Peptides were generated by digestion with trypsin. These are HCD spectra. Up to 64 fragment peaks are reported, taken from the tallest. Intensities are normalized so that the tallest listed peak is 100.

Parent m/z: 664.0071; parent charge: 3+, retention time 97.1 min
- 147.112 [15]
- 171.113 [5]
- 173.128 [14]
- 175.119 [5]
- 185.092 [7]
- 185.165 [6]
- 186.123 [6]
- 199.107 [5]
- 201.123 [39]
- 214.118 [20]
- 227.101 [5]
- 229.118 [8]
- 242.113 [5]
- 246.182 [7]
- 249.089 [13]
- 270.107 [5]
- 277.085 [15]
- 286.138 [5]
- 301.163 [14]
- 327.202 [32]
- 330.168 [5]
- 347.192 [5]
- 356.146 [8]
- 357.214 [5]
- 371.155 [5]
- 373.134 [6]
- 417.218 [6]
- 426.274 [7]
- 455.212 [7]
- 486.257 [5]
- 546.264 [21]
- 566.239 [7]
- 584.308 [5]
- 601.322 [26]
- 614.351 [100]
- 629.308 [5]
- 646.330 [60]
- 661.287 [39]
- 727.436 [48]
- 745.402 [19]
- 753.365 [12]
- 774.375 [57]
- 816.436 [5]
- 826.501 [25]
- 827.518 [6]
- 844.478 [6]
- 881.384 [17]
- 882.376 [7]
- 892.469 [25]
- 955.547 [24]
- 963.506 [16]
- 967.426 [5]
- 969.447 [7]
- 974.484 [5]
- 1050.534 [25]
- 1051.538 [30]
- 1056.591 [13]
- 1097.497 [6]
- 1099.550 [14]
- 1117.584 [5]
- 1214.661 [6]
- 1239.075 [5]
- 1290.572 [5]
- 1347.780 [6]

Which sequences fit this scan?
* KIDLSGISSDTVIDEQNR: 99%

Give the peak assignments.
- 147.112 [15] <?>
- 171.113 [5] <?>
- 173.128 [14] <?>
- 175.119 [5] <y1+>
- 185.092 [7] <?>
- 185.165 [6] <?>
- 186.123 [6] <?>
- 199.107 [5] <?>
- 201.123 [39] <?>
- 214.118 [20] <?>
- 227.101 [5] <?>
- 229.118 [8] <?>
- 242.113 [5] <?>
- 246.182 [7] <?>
- 249.089 [13] <?>
- 270.107 [5] <?>
- 277.085 [15] <?>
- 286.138 [5] <?>
- 301.163 [14] <?>
- 327.202 [32] <?>
- 330.168 [5] <?>
- 347.192 [5] <?>
- 356.146 [8] <?>
- 357.214 [5] <b3+>
- 371.155 [5] <?>
- 373.134 [6] <int(DEQ)>
- 417.218 [6] <y3+>
- 426.274 [7] <?>
- 455.212 [7] <?>
- 486.257 [5] <?>
- 546.264 [21] <y4+>
- 566.239 [7] <?>
- 584.308 [5] <?>
- 601.322 [26] <?>
- 614.351 [100] <b6+>
- 629.308 [5] <?>
- 646.330 [60] <?>
- 661.287 [39] <y5+>
- 727.436 [48] <b7+>
- 745.402 [19] <?>
- 753.365 [12] <?>
- 774.375 [57] <y6+>
- 816.436 [5] <?>
- 826.501 [25] <?>
- 827.518 [6] <?>
- 844.478 [6] <?>
- 881.384 [17] <?>
- 882.376 [7] <?>
- 892.469 [25] <?>
- 955.547 [24] <?>
- 963.506 [16] <?>
- 967.426 [5] <?>
- 969.447 [7] <?>
- 974.484 [5] <y8+>
- 1050.534 [25] <?>
- 1051.538 [30] <?>
- 1056.591 [13] <?>
- 1097.497 [6] <?>
- 1099.550 [14] <?>
- 1117.584 [5] <b11+>
- 1214.661 [6] <?>
- 1239.075 [5] <?>
- 1290.572 [5] <?>
- 1347.780 [6] <?>